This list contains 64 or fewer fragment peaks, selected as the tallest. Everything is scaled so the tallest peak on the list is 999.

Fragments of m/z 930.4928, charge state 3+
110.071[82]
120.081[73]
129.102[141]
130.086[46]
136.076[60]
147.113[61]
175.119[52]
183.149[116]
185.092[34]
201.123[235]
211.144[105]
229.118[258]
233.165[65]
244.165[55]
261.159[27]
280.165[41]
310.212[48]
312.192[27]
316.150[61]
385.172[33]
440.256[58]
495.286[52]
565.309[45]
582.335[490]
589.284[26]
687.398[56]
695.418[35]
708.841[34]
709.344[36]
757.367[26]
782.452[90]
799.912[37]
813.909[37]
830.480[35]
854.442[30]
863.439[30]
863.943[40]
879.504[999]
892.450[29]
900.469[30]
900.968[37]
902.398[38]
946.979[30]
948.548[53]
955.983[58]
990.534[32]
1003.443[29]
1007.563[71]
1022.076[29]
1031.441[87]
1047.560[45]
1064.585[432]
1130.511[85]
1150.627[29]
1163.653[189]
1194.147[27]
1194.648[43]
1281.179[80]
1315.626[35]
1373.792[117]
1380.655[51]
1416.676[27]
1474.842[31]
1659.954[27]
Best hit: VESSSGEAFHVGKTPIVGQPSIPGGPVR
Chance of being right: 99%
Mods: none | Elemental formula: C123H197N35O39 | Calculated monoisotopic mass: 2788.4508 Da | Precursor mass error: +2.1 ppm | Explained intensity: 86% | Bonds covered: 19 of 27 | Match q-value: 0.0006 | Species: Bos taurus | Measured neutral mass: 2788.457 Da | Cleavage: one end was not made by the enzyme | Stretches of unproven order: V1-E2, G6-A8, G12-K13, P23-V27
Interpreted peaks:
110.071[82] <immonium H>
120.081[73] <immonium F>
129.102[141] <unassigned>
130.086[46] <unassigned>
136.076[60] <unassigned>
147.113[61] <unassigned>
175.119[52] <y1>
183.149[116] <int PI-28>
185.092[34] <int PS>
201.123[235] <a2>
211.144[105] <int PI>
229.118[258] <b2>
233.165[65] <unassigned>
244.165[55] <unassigned>
261.159[27] <unassigned>
280.165[41] <unassigned>
310.212[48] <int PIV>
312.192[27] <int TPI>
316.150[61] <b3>
385.172[33] <b4-18>
440.256[58] <y9(2+)>
495.286[52] <unassigned>
565.309[45] <y6-17>
582.335[490] <y6>
589.284[26] <unassigned>
687.398[56] <y14(2+)>
695.418[35] <y7>
708.841[34] <b14(2+)>
709.344[36] <b14(2+) 13C>
757.367[26] <b15(2+)>
782.452[90] <y8>
799.912[37] <unassigned>
813.909[37] <b16(2+)>
830.480[35] <y17(2+)>
854.442[30] <b17-18(2+)>
863.439[30] <b17(2+)>
863.943[40] <b17(2+) 13C>
879.504[999] <y9>
892.450[29] <unassigned>
900.469[30] <unassigned>
900.968[37] <unassigned>
902.398[38] <unassigned>
946.979[30] <b19-18(2+)>
948.548[53] <y19(2+)>
955.983[58] <b19(2+)>
990.534[32] <y10-17>
1003.443[29] <a10>
1007.563[71] <y10>
1022.076[29] <y20(2+)>
1031.441[87] <b10>
1047.560[45] <y11-17>
1064.585[432] <y11>
1130.511[85] <b11>
1150.627[29] <y23(2+)>
1163.653[189] <y12>
1194.147[27] <y24(2+)>
1194.648[43] <y24(2+) 13C>
1281.179[80] <y26(2+)>
1315.626[35] <b13>
1373.792[117] <y14>
1380.655[51] <unassigned>
1416.676[27] <b14>
1474.842[31] <y15>
1659.954[27] <y17>

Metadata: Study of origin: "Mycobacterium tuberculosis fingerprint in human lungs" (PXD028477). The study's record names Homo sapiens and Mycobacterium tuberculosis H37Rv. The sample: material: exhaled breath condensate; extract: total protein, trypsin digest. Enzymatic digestion was performed using trypsin. Analysis was carried out on Q Exactive HF-X.